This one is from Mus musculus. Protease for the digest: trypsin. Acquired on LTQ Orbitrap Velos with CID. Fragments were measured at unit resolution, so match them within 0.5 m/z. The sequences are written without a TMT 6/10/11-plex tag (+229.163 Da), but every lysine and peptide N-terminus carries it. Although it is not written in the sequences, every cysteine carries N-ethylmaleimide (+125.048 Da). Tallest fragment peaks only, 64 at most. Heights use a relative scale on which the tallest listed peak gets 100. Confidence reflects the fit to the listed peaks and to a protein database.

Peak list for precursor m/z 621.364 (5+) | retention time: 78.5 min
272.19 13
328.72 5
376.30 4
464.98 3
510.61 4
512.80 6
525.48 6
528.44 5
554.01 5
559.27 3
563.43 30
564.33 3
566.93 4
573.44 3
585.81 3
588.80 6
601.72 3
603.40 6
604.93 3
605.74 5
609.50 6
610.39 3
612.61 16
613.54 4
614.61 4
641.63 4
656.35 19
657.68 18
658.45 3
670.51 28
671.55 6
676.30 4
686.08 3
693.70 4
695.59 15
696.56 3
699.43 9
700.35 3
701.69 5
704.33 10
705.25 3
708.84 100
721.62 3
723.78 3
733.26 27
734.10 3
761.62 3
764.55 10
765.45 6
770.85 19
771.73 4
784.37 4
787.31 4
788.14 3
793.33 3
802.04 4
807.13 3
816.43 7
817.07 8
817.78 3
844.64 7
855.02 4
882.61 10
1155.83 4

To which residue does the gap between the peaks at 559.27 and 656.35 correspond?
The residue matching the gap of 97.08 is proline (P), residue mass 97.05.

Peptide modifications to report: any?
Modifications to report: none.

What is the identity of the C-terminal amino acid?
R, arginine.

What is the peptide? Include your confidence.
1. TPLSALGLKPHNPADILLHPTGEPR: 99%

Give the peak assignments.
272.19: y2; 559.27: y5; 563.43: b12(3+); 656.35: y6; 657.68: b15(3+); 670.51: b9(2+); 695.59: b16(3+); 699.43: b5; 700.35: b5 M+1; 708.84: y13(2+); 733.26: b17(3+); 764.55: y19(3+); 770.85: b18(3+); 793.33: y7; 844.64: b12(2+); 882.61: y16(2+); 1155.83: b18(2+)

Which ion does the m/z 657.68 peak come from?
Identity of m/z 657.68: b15(3+) - the first 15 residues (TPLSALGLKPHNPAD), charge 3+.

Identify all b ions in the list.
b5, b9, b12, b15, b16, b17 and b18.